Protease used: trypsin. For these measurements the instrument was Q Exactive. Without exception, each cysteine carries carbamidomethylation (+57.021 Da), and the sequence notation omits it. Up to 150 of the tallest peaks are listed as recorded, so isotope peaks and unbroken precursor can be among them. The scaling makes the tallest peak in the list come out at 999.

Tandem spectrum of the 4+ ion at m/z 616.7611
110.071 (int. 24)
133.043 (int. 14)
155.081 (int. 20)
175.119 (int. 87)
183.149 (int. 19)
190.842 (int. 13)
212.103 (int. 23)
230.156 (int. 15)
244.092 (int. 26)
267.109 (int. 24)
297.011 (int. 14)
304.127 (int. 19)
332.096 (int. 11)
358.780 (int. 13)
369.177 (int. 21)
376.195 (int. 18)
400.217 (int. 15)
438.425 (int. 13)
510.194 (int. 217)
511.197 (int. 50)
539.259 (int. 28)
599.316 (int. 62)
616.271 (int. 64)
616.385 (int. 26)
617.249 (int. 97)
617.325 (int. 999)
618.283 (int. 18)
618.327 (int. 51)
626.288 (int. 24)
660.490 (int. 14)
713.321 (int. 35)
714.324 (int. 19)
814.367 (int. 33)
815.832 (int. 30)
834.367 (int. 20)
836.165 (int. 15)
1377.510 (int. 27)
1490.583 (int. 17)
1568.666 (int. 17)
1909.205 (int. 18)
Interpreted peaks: 175.119 y1, 376.195 y3, 539.259 y4, 626.288 y5, 713.321 y6, 814.367 y7, 1377.510 y11, 815.832 y14++, 267.109 b2, 510.194 b4, 304.127 b5++, 834.367 b7, 155.081 internal PG, 212.103 internal NP, 244.092 internal EN, 369.177 internal PGVD, 110.071 immonium H, 133.043 immonium C(cam), 511.197 b4 isotope, 714.324 y6 isotope
First choice: HEENPINPGVDQCCTSSYSNR, probability 99%
Chemical formula: C98H150N32O39S2; Calculated mass: 2463.0179 Da; Mass error: -1.1 ppm; Bond coverage: 11 of 20; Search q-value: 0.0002